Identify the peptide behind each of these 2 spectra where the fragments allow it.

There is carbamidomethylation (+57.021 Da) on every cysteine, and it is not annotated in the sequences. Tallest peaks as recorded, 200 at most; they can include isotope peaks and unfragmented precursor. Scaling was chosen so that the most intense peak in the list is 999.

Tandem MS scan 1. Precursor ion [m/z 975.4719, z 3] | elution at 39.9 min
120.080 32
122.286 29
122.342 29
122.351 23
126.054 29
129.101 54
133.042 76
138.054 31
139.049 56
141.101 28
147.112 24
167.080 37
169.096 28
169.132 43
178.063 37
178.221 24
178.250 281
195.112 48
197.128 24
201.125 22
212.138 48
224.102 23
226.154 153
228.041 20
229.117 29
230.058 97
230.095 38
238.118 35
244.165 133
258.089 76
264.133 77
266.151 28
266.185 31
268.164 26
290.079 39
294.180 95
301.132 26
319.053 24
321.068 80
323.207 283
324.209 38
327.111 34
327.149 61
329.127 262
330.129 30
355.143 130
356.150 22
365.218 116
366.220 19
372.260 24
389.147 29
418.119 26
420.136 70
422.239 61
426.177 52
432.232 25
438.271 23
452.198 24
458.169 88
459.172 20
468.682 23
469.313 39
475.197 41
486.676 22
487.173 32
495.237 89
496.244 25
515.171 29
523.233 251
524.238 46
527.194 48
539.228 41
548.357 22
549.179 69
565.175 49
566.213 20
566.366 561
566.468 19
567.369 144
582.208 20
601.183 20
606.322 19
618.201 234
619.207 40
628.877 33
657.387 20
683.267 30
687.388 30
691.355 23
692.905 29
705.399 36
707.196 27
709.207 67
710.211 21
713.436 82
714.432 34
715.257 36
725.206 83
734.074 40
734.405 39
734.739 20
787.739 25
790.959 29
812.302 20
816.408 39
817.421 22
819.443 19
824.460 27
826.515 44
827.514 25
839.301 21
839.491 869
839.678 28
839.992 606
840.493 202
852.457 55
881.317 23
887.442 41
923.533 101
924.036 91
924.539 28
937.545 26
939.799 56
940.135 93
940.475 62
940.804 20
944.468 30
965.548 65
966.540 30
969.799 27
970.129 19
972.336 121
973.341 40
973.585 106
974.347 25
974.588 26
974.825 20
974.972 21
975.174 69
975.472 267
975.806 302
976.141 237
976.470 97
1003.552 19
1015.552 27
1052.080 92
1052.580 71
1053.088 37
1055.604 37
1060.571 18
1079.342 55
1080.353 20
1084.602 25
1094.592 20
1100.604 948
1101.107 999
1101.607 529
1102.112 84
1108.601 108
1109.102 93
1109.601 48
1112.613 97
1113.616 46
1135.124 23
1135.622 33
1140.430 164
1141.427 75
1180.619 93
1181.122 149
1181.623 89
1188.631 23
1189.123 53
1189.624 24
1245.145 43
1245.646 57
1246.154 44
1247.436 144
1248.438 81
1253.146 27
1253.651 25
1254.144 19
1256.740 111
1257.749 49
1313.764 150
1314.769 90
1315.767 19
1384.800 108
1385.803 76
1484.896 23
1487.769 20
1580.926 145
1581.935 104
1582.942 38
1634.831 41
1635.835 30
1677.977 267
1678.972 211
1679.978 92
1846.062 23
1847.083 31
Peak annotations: none
Likeliest peptide: unidentified
Observed mass: 2923.394 Da

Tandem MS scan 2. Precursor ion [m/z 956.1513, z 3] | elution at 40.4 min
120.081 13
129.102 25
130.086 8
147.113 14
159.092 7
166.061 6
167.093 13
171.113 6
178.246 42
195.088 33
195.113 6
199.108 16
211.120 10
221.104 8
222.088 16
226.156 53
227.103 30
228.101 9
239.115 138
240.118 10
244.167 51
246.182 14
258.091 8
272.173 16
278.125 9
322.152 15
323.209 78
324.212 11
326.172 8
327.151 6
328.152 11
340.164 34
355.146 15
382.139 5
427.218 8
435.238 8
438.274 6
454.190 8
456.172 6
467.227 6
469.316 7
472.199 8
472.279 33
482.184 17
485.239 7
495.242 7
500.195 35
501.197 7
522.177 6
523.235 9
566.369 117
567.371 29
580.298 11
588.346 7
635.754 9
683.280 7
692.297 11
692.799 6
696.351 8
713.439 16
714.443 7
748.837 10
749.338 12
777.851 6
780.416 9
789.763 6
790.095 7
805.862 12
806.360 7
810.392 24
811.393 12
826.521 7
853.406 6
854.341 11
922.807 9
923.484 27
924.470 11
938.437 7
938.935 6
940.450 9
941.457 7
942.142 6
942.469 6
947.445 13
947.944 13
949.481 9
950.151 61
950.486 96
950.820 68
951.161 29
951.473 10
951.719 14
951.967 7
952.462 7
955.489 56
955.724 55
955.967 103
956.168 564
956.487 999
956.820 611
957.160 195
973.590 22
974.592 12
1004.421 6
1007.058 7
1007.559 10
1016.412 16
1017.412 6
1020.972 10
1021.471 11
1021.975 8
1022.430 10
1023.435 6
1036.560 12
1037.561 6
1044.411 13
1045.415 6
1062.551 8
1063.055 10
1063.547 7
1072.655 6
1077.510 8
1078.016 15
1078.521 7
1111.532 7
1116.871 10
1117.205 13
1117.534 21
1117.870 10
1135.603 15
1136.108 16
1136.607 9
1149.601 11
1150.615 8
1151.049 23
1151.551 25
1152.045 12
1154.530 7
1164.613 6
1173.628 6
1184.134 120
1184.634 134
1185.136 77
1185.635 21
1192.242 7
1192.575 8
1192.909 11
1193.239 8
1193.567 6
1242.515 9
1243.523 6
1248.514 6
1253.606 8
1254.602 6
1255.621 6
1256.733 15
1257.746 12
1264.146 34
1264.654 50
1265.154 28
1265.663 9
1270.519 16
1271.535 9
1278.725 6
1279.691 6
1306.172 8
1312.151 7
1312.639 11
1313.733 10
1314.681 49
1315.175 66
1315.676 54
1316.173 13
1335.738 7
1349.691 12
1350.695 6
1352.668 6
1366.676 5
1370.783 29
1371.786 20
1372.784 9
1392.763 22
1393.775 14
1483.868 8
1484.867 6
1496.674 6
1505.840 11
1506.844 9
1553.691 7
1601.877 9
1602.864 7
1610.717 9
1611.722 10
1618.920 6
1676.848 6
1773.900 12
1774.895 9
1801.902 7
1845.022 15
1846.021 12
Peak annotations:
  147.113 y1+ +K
  244.167 y2+ +P
  469.316 y4+ +PK
  566.369 y5+ +P
  713.439 y6+ +F
  826.521 y7+ +L
  973.590 y8+ +F
  1072.655 y9+ +V
  1256.733 y11+ +PS
  1370.783 y13+ +GG
  1483.868 y14+ +L
  1845.022 y17+ +PE[Cation:Na]L
  1007.058 y19++ +PA
  1135.603 y21++ +PC
  1184.134 y22++ +P
  1264.146 y23++ +C
  1314.681 y24++ +T
  239.115 b2+ +TH
  340.164 b3+ +T
  500.195 b4+ +C
  854.341 b7+ +PPC
  1022.430 b9+ +PA
  635.754 b11++ +PE[Cation:Na]
  692.297 b12++ +L
  1496.674 b13+ +L
  748.837 b13++
  1553.691 b14+ +G
  1610.717 b15+ +G
  805.862 b15++
  947.445 b18++ +PSV
  1020.972 b19++ +F
  1077.510 b20++ +L
  1151.049 b21++ +F
  1312.151 b24++ +PPK
  129.102 y1-H2O+
  130.086 y1-NH3+
  226.156 y2-H2O+
  1255.621 y23-NH3++
  1306.172 y24-NH3++
  221.104 b2-H2O+
  322.152 b3-H2O+
  482.184 b4-H2O+
  1004.421 b9-H2O+
  938.437 b18-H2O++
  211.120 a2+
  472.199 a4+
  950.151 parent-H2O+++
  171.113 internal-LG
  195.113 internal-PP
  258.091 internal-CP
  323.209 internal-PPK
  355.146 internal-CPP
  523.235 internal-PPCPA
  120.081 imm(F)
  240.118 b2+ isotope
  324.212 internal-PPK isotope
  501.197 b4+ isotope
  567.371 y5+ isotope
  692.799 b12++ isotope
  714.443 y6+ isotope
  749.338 b13++ isotope
  806.360 b15++ isotope
  938.935 b18-H2O++ isotope
  947.944 b18++ isotope
  950.486 parent-H2O+++ isotope
  950.820 parent-H2O+++ 2nd isotope
  951.161 parent-H2O+++ 3rd isotope
  974.592 y8+ isotope
  1007.559 y19++ isotope
  1021.471 b19++ isotope
  1021.975 b19++ 2nd isotope
  1023.435 b9+ isotope
  1078.016 b20++ isotope
  1078.521 b20++ 2nd isotope
  1136.108 y21++ isotope
  1136.607 y21++ 2nd isotope
  1151.551 b21++ isotope
  1152.045 b21++ 2nd isotope
  1184.634 y22++ isotope
  1185.136 y22++ 2nd isotope
  1185.635 y22++ 3rd isotope
  1257.746 y11+ isotope
  1264.654 y23++ isotope
  1265.154 y23++ 2nd isotope
  1265.663 y23++ 3rd isotope
  1315.175 y24++ isotope
  1315.676 y24++ 2nd isotope
  1316.173 y24++ 3rd isotope
  1371.786 y13+ isotope
  1372.784 y13+ 2nd isotope
  1484.867 y14+ isotope
  1611.722 b15+ isotope
  1846.021 y17+ isotope
Likeliest peptide: THTCPPCPAPELLGGPSVFLFPPKPK plus a sodium ion in place of a proton (+21.982 Da), site not determined
Conf.: good
Observed mass: 2865.432 Da

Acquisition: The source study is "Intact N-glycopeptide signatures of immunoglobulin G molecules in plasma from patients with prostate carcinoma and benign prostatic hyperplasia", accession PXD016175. Sample organism: Homo sapiens. Digestion enzyme: trypsin. Acquisition details: instrument Orbitrap Fusion Lumos, fragmentation HCD.